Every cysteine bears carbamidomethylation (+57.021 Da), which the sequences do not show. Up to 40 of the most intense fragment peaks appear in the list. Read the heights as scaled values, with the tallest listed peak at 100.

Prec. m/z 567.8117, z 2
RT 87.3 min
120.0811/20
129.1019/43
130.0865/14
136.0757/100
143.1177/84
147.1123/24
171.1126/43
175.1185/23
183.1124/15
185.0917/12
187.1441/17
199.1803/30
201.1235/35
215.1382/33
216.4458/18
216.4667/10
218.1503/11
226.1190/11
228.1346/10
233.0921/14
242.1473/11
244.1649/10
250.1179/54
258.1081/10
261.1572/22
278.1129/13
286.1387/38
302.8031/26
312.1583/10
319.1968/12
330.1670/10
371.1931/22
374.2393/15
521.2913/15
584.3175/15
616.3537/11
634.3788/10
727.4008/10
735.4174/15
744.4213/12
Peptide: NYIQEILNK (0.99)
Molecular formula: C51H83N13O16; Error: +0.7 ppm; Intensity explained: 37%; From protein: Glycosyl transferase (PMI3191, B4F147); Residues: 282-290; Residues the ladder does not order: N1-Y2, Q4-E5
Explained peaks: 129.10 is y1-H2O | 130.09 is y1-NH3 | 136.08 is imm Y | 147.11 is y1 | 244.16 is y4++ | 250.12 is a2 | 261.16 is y2 | 278.11 is b2 | 371.19 is int(IQE) | 374.24 is y3 | 727.40 is y6-NH3 | 744.42 is y6
Probably co-isolated: GLDITITTTAK [z=2] - 171.11 is b2 | 218.15 is y2 | 286.14 is b3 | 319.20 is y3 | 521.29 is y5 | 634.38 is y6

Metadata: Organisms in this study: Candida albicans and Proteus mirabilis HI4320. Experimental condition: strain: HI4320; medium: KBM cell culture medium; treatment: none (unconditioned medium); time: 5 h. Protease for the digest: trypsin. Acquisition was done on Q Exactive HF.